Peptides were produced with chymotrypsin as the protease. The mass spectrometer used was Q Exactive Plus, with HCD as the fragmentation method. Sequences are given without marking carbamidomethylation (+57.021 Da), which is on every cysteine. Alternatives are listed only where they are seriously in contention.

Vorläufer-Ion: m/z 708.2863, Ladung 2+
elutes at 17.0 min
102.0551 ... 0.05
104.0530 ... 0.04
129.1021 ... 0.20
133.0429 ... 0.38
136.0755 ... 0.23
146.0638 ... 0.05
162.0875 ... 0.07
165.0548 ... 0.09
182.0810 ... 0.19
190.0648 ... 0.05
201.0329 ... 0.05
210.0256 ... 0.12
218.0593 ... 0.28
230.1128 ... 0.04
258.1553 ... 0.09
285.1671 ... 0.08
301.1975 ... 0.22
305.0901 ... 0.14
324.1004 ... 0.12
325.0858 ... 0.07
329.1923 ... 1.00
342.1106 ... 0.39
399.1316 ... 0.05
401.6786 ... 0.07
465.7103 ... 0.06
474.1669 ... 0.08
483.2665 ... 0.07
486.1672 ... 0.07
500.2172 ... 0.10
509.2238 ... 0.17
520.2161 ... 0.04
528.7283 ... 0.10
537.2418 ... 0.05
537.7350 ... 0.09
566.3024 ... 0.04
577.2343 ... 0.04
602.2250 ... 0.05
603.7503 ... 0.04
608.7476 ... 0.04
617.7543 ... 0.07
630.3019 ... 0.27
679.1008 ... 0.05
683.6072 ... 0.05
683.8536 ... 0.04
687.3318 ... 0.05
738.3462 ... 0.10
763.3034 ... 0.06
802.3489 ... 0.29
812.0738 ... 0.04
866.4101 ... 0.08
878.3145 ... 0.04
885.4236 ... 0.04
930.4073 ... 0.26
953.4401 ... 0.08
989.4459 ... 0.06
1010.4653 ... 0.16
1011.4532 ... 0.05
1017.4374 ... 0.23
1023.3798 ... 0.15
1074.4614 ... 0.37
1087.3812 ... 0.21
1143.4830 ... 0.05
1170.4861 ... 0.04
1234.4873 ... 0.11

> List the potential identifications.
- RTAPGM(ox)GDQSGCY	near certain

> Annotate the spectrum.
182.08 y1; 342.11 y2; 399.13 y3; 486.17 y4; 1087.38 y10; 258.16 b2; 329.19 b3; 483.27 b5; 630.30 b6; 802.35 b8; 401.68 b8++; 930.41 b9; 465.71 b9++; 1017.44 b10; 509.22 b10++; 1074.46 b11; 537.74 b11++; 1234.49 b12; 617.75 b12++; 324.10 y2-H2O; 1023.38 y10-CH4SO; 566.30 b6-CH4SO; 866.41 b9-CH4SO; 953.44 b10-CH4SO; 500.22 b10-H2O++; 1010.47 b11-CH4SO; 528.73 b11-H2O++; 1170.49 b12-CH4SO; 608.75 b12-H2O++; 301.20 a3; 989.45 a10; 190.06 int(GC-CO); 218.06 int(GC); 305.09 int(SGC); 474.17 int(PGM(ox)GD); 602.23 int(PGM(ox)GDQ); 104.05 M immonium; 133.04 C(cam) immonium; 136.08 Y immonium

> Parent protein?
RNA-binding protein 4B (RBM4B, Q9BQ04), residues 151 to 163 (not unique: other genes encoding it, 1).

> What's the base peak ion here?
It is b3 at m/z 329.1923: the first 3 residues (RTA), charge 1+.

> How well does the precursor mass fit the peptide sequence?
Calc. m/z 708.2876, error -1.8 ppm.

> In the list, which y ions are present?
y1, y2, y3, y4 and y10.